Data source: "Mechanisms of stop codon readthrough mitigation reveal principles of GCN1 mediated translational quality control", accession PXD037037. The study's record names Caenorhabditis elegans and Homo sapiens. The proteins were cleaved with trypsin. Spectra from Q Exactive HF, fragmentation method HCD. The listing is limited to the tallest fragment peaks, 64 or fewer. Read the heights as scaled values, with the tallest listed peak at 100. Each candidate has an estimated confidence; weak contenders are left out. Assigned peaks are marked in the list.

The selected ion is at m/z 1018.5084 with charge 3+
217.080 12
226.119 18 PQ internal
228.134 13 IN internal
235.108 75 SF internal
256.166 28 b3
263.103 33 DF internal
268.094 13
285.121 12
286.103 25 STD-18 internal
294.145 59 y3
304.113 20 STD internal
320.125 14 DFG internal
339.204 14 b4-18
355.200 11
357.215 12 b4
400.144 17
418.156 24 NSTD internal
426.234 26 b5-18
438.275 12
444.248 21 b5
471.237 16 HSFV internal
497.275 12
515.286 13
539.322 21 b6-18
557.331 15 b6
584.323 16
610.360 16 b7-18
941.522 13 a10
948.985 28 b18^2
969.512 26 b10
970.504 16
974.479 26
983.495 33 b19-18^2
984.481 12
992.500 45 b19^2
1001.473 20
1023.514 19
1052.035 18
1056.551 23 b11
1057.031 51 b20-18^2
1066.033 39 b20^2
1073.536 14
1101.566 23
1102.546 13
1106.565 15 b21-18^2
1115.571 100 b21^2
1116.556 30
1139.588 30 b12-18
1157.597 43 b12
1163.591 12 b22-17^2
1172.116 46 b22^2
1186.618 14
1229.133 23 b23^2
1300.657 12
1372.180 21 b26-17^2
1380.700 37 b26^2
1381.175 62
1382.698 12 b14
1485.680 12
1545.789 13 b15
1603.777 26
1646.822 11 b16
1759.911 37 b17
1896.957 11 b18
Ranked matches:
1) LAATSLAFGHSTPQYTLHSFVINSTDFGA | 0.99
PTMs: none; Elemental formula: C139H205N35O43; Theoretical neutral mass: 3052.4931 Da; Precursor mass error: +3.4 ppm; Intensity explained: 72%; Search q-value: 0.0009; Source protein: Probable voltage-dependent anion-selective channel (vdac-1, Q21752); Residues: 164-192; Species: Caenorhabditis elegans; Neutral mass: 3052.503 Da